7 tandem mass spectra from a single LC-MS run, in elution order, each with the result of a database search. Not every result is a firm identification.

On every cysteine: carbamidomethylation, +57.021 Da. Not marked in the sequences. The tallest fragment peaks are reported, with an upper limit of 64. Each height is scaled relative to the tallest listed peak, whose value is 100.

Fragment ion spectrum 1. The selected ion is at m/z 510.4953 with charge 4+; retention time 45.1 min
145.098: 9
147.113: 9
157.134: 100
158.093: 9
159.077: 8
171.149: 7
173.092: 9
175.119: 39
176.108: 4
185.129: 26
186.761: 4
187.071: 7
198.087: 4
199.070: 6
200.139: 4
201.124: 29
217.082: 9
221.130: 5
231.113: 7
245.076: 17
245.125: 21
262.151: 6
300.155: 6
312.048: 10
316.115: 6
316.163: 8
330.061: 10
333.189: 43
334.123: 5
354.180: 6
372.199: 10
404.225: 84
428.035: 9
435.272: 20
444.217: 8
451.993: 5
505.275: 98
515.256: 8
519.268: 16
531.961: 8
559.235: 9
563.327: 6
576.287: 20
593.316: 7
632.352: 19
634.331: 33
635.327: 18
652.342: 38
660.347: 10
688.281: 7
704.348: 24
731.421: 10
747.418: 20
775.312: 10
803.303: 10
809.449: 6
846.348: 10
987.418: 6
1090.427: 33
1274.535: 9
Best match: AIDEAKDEDTADIFTAASR
How sure: confident
Close rivals: none
Calculated mass: 2037.9491 Da
Cleavages seen: 10 of 18
Ion assignments:
145.098: internal TA-CO
157.134: a2
158.093: y1-NH3
159.077: internal AS
173.092: internal TA
175.119: y1
185.129: b2
187.071: internal AD
199.070: internal DT-H2O
200.139: internal AK
217.082: internal DT
245.076: internal DE
245.125: y2-NH3
262.151: y2
300.155: b3
316.115: internal DEA
316.163: y3-NH3
333.189: y3
404.225: y4
505.275: y5
634.331: y6-H2O
652.342: y6
747.418: y7-H2O
987.418: b9
1274.535: b12

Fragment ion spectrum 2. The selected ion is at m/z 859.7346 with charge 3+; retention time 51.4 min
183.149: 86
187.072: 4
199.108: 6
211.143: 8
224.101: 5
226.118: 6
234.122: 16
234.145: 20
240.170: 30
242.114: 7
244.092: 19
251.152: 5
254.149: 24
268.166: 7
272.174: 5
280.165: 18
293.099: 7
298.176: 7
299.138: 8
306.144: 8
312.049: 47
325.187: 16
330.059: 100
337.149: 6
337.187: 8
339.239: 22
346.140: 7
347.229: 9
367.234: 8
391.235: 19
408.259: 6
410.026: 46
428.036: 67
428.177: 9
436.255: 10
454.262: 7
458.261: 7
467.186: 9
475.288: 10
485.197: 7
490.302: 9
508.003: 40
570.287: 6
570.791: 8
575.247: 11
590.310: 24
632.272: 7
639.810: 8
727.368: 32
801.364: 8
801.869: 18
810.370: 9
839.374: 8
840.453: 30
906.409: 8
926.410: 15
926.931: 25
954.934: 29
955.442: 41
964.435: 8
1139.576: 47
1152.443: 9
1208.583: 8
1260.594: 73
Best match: VGPISVGPSGGEFSS(+79.97)PSDLHDQLSK
How sure: likely
Close rivals: VGPISVGPSGGEFS(+79.97)SPSDLHDQLSK (unlikely)
Ion assignments for the leading candidate:
224.101: internal GPS-H2O
234.145: y2
242.114: internal GPS
244.092: internal GGE
254.149: b3
268.166: internal GPI
280.165: internal PIS-H2O
298.176: internal PIS
339.239: a4
347.229: y3
367.234: b4
428.177: internal PSGGE
436.255: b5-H2O
454.262: b5
458.261: y4-NH3
475.288: y4
570.287: y10 2+
570.791: y10 2+ isotope
575.247: internal PSGGEF
590.310: y5
727.368: y6
840.453: y7
1139.576: y10
1208.583: y11-H3PO4

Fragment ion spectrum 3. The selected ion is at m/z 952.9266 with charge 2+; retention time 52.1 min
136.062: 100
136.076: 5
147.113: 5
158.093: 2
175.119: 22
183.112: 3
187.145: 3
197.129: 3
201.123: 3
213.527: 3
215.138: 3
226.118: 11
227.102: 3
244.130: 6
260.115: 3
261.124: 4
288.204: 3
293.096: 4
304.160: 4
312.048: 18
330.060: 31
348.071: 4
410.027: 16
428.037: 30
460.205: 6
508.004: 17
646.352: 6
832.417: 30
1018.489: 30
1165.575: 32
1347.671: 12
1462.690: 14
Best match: TDKDS(+79.97)LFWGEQTIER
How sure: confident
Close rivals: none
Calculated mass: 1903.8353 Da
Cleavages seen: 7 of 14
Ion assignments:
158.093: y1-NH3
175.119: y1
304.160: y2
460.205: b4
646.352: y5
832.417: y7
1018.489: y8
1165.575: y9
1347.671: y11-H3PO4
1462.690: y12-H3PO4

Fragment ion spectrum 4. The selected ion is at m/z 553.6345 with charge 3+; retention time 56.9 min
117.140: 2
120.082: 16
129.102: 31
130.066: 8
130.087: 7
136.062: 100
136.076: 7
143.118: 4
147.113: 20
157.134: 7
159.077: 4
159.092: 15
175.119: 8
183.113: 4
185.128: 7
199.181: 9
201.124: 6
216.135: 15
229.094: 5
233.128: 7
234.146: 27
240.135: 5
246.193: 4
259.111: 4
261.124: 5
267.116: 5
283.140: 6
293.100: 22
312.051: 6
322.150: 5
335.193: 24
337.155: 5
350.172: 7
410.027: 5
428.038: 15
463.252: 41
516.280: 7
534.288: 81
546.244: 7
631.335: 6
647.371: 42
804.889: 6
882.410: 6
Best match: LGVNWTGGNLLAGATSK
How sure: probable
Close rivals: none
Calculated mass: 1657.8788 Da
Cleavages seen: 6 of 16
Ion assignments:
129.102: y1-H2O
130.087: y1-NH3
143.118: a2
147.113: y1
157.134: internal LA-CO
159.077: internal TG
159.092: y3-H2O 2+
185.128: internal LA
216.135: y2-H2O
229.094: internal GGN
234.146: y2
335.193: y3
463.252: y5
516.280: y6-H2O
534.288: y6
647.371: y7
882.410: b9-NH3

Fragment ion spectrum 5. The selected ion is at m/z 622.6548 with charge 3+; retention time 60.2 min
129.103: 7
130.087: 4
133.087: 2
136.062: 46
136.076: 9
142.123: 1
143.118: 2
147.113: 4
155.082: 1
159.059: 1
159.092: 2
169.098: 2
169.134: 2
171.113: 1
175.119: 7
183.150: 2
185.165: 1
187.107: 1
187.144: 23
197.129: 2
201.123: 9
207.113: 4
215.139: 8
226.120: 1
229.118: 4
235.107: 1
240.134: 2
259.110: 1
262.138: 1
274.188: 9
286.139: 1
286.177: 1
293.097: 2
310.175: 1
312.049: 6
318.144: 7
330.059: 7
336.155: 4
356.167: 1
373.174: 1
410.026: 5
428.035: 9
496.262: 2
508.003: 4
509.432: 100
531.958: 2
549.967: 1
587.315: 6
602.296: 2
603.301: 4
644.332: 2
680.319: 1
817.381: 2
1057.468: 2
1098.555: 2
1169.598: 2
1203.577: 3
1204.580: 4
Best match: TIAYTLPAAFHAFAEDK
How sure: probable
Close rivals: none
Calculated mass: 1864.9359 Da
Cleavages seen: 7 of 16
Ion assignments:
129.103: y1-H2O
130.087: y1-NH3
136.076: imm Y
147.113: y1
187.144: a2
197.129: b2-H2O
215.139: b2
262.138: y2
286.177: b3
373.174: y3-H2O
602.296: y11 2+
680.319: y6
817.381: y7
1203.577: y11
1204.580: y11 isotope

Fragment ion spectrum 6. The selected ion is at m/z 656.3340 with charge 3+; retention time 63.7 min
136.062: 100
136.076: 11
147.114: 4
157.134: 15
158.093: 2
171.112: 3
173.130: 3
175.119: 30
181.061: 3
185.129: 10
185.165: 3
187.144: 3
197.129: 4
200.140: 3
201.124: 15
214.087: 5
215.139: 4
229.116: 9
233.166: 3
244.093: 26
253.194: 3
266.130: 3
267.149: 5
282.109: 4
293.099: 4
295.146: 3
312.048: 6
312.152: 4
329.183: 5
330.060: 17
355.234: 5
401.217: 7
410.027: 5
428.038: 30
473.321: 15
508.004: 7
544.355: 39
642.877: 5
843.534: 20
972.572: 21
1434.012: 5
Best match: AGDLTQS(+79.97)EIESVIAAVKR
How sure: possible
Close rivals: AGDLT(+79.97)QSEIESVIAAVKR (unlikely)
Ion assignments for the leading candidate:
158.093: y1-NH3
175.119: y1
244.093: b3
355.234: internal VIAA
473.321: y4
544.355: y5
843.534: y8
972.572: y9

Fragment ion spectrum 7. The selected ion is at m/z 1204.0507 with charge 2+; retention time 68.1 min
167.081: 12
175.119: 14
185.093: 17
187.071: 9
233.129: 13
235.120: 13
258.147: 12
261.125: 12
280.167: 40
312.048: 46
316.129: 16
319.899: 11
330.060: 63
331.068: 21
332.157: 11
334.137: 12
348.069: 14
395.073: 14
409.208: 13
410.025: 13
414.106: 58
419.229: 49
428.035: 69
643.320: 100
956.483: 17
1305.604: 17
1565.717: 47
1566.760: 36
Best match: S(+79.97)YTLPSLPYAYDALEPHFDK
How sure: likely
Close rivals: SY(+79.97)TLPSLPYAYDALEPHFDK (unlikely)
Ion assignments for the leading candidate:
331.068: b2
332.157: internal PYA
334.137: b3-H3PO4
409.208: y3
414.106: b3-H2O
643.320: y5
956.483: y8
1305.604: y11
1565.717: y13

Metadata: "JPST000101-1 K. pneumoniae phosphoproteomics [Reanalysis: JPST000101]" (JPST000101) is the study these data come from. Species: Klebsiella pneumoniae. Experimental condition: extract: phosphopeptide enrichment. Proteins were cut into peptides with trypsin. Spectra were acquired on TripleTOF 5600.